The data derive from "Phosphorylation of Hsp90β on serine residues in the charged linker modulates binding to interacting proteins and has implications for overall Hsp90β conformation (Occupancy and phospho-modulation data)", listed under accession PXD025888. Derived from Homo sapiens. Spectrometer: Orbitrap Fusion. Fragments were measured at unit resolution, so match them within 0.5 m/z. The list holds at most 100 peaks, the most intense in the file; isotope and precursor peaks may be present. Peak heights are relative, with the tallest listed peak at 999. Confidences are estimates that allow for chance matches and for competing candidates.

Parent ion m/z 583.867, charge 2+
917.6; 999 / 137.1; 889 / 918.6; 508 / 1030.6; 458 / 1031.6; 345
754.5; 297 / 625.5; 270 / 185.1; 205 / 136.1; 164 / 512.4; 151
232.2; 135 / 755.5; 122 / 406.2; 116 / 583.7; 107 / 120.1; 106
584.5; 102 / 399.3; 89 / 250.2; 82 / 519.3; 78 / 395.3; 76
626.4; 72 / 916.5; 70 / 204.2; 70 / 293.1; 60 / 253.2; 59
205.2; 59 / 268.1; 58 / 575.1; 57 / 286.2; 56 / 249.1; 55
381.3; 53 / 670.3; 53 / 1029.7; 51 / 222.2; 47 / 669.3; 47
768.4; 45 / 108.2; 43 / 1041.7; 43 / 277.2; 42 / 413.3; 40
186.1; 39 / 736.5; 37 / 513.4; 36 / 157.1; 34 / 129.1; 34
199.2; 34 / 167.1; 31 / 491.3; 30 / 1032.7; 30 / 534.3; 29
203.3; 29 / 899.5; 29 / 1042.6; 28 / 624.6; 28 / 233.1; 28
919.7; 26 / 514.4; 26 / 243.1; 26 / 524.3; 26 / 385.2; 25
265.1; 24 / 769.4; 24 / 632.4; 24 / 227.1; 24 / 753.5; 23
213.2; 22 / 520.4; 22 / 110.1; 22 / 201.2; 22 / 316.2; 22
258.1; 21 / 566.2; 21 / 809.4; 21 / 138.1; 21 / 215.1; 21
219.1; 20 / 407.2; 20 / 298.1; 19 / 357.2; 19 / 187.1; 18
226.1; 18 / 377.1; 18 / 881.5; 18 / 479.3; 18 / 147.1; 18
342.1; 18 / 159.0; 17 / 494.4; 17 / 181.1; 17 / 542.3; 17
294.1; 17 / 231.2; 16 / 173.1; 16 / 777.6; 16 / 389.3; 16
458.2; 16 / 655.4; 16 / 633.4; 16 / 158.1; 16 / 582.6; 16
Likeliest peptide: K(+8)LYELIITR(+10) - 99%
Calculated monoisotopic mass: 1165.7190 Da; Explained intensity: 57%; Protein match: Calpain-1 catalytic subunit (CAPN1, P07384); Taxon: Homo sapiens; Order not shown by the fragments: none
Peaks accounted for: y7 917.6, y7 isotope 918.6, y8 1030.6, y8 isotope 1031.6, y6 754.5, y5 625.5, y1 185.1, Imm-Y 136.1, y4 512.4, b2-H2O 232.2, y6 isotope 755.5, y3 399.3, b2 250.2, b3-H2O 395.3, y5 isotope 626.4, y2 286.2, y3-H2O 381.3, a2 222.2, b6 768.4, b3 413.3, y6-H2O 736.5, y4 isotope 513.4, y7-H2O 899.5, b4-H2O 524.3, a3 385.2, b6 isotope 769.4, b4 542.3, b5 655.4